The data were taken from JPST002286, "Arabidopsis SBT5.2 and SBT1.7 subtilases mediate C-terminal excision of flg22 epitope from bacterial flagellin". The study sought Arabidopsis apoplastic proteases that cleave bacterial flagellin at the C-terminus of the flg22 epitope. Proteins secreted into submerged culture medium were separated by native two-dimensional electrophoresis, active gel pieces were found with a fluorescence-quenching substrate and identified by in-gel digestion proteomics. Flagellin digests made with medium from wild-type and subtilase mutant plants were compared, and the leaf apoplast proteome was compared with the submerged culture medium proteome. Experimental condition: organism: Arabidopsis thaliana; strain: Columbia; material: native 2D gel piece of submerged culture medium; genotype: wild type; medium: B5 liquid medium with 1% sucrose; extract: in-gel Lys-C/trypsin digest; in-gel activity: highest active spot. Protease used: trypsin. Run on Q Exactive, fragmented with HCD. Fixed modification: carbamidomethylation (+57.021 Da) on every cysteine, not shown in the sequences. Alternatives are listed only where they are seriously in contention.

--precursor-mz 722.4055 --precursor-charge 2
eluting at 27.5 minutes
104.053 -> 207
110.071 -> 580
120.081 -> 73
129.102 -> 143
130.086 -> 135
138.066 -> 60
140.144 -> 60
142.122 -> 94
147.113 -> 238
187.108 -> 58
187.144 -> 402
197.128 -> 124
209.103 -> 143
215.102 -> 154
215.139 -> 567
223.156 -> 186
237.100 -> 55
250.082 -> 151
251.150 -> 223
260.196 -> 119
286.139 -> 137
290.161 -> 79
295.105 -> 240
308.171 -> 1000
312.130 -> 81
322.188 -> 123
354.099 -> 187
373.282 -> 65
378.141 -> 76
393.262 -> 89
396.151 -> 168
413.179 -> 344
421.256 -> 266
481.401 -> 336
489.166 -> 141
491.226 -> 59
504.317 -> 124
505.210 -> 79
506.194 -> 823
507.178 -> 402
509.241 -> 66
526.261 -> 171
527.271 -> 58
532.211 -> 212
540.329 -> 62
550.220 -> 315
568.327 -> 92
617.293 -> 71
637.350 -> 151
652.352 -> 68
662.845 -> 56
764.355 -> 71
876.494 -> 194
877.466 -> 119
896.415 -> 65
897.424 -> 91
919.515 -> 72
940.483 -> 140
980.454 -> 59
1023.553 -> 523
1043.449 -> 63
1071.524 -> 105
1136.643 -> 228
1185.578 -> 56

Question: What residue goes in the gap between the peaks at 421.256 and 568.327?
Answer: Peak-to-peak difference 147.071; matches phenylalanine (F), residue mass 147.068.

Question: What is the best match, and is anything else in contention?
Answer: VAHLFGSVEMLIK (0.99)

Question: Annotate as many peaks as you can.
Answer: 147.113 [y1+] | 260.196 [y2+] | 373.282 [y3+] | 504.317 [y4+] | 876.494 [y8+] | 1023.553 [y9+] | 1136.643 [y10+] | 637.350 [y11++] | 308.171 [b3+] | 421.256 [b4+] | 568.327 [b5+] | 940.483 [b9+] | 1071.524 [b10+] | 129.102 [y1-H2O+] | 130.086 [y1-NH3+] | 290.161 [b3-H2O+] | 527.271 [b10-H2O++] | 393.262 [a4+] | 540.329 [a5+] | 322.188 [internal AHL] | 104.053 [Imm-M] | 110.071 [Imm-H] | 120.081 [Imm-F]

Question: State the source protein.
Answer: Probable xyloglucan endotransglucosylase/hydrolase protein 26 (XTH26, Q9SVV2, Arabidopsis thaliana), residues 65 to 77.